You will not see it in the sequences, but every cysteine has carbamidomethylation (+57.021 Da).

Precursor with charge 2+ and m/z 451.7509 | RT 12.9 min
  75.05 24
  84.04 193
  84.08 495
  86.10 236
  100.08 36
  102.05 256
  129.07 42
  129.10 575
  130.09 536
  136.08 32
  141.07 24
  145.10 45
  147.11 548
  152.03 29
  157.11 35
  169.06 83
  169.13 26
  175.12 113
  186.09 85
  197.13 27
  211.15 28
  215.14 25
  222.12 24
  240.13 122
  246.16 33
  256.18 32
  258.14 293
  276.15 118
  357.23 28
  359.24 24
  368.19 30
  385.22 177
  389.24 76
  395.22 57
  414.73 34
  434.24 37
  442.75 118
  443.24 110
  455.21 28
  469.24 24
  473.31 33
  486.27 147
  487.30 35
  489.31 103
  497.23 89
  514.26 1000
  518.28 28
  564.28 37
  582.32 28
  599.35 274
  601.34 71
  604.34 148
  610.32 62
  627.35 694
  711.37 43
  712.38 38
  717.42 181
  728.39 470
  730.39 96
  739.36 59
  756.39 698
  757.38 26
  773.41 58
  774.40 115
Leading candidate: RVEELEK, 99%
Molecular formula: C38H67N11O14
Share of listed intensity explained: 78%
Bond coverage: 5 of 6
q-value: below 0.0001
Residues whose order the peaks leave open: R1-V2
Annotated peaks: immonium E-H2O = 84.04, immonium K-NH3 = 84.08, immonium L/I = 86.10, immonium E = 102.05, y1-H2O = 129.10, y1-NH3 = 130.09, y1 = 147.11, b2 = 256.18, y2-H2O = 258.14, y2 = 276.15, a3 = 357.23, b3-NH3 = 368.19, b3 = 385.22, y3 = 389.24, p-H2O(2+) = 442.75, p-NH3(2+) = 443.24, a4 = 486.27, b4-NH3 = 497.23, b4 = 514.26, y4 = 518.28, a5 = 599.35, b5-NH3 = 610.32, b5 = 627.35, a6 = 728.39, b6-NH3 = 739.36, b6 = 756.39

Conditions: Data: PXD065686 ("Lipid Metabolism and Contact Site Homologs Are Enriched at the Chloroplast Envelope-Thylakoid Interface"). The sample analysed here came from Lathyrus oleraceus. Experimental condition: material: chloroplast membrane fraction; extract: sucrose gradient membrane fraction, in-gel tryptic digest. Peptides were generated by digestion with trypsin. The instrument in this experiment was Orbitrap Eclipse.